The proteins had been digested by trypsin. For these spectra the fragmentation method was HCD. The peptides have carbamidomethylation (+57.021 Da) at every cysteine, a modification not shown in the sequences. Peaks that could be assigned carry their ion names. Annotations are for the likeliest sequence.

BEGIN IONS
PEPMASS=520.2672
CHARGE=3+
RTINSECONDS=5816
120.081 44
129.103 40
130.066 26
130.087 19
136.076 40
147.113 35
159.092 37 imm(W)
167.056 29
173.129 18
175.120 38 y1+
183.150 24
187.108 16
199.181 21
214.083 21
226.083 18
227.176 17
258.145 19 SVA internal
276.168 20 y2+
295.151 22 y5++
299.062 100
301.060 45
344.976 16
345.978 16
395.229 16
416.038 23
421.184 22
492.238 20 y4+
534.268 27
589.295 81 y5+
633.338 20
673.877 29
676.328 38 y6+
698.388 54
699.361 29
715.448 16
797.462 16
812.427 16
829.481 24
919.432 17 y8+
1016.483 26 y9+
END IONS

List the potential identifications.
* ATSVALPGWSPSETR, 99%

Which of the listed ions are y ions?
y1, y2, y4, y5, y6, y8 and y9.